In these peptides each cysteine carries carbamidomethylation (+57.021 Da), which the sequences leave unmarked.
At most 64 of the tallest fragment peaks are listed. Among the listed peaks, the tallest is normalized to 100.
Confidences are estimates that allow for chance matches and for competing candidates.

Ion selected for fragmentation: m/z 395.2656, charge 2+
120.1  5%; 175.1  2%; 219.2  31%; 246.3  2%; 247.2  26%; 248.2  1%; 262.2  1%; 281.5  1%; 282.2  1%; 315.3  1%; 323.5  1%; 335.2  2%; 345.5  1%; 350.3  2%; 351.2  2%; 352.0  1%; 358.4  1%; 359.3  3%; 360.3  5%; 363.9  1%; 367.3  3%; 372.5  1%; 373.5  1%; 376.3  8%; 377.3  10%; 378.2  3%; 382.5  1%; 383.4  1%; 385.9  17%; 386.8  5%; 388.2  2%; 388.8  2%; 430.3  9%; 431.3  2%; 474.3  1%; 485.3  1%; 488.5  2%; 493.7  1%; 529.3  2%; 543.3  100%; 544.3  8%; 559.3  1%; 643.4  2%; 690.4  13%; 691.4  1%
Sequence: VFLALVK
How sure: 0.99
Modifications: none
Molecular formula: C40H68N8O8
Calculated mass: 788.5160 Da
Mass error: +0.8 ppm
Share of listed intensity explained: 70%
Bond coverage: 4 of 6
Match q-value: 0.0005
Neutral mass: 788.517 Da
Order taken from the database: L5-K7
Peak labels: 543.3 (y_5) | 219.2 (a_2) | 247.2 (b_2) | 690.4 (y_6) | 430.3 (y_4) | 544.3 (y_5 M+1) | 360.3 (b_3) | 120.1 (immonium F) | 359.3 (y_3) | 691.4 (y_6 M+1)

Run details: The sample derives from Magallana gigas. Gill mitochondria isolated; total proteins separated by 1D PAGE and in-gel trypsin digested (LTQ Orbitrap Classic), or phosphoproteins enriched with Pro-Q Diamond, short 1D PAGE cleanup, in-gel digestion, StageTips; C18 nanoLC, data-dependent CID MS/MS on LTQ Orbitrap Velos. The sample: material: gill mitochondria; extract: phosphoprotein-enriched mitochondrial proteins. Digested with trypsin. Fragment m/z values are accurate only to about 0.5.